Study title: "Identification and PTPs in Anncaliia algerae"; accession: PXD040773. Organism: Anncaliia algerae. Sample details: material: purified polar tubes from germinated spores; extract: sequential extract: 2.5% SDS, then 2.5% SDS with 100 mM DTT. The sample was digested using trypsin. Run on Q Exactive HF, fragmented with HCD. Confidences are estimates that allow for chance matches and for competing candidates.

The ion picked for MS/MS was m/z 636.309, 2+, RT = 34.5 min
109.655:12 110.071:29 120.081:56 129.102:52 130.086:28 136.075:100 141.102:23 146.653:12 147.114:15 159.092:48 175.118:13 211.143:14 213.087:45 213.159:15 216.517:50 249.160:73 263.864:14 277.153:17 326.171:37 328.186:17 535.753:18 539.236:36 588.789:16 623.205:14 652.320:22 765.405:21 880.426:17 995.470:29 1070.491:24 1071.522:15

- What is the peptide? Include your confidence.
  1. YIDDLIGFC[Carbamidomethyl]R (prob. 0.99)

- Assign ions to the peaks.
  Imm-F 120.081 | Imm-Y 136.075 | y1 175.118 | a2 249.160 | b2 277.153 | y4 539.236 | y5 652.320 | y6 765.405 | y7 880.426

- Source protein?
  Uncharacterized protein (H312_00289, A0A059F5M4), residues 617 to 626.

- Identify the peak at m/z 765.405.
  Peak m/z 765.405 -> y6: the last 6 residues (LIGFCR), charge 1+.

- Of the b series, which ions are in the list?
  b2.

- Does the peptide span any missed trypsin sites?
  Count: 0.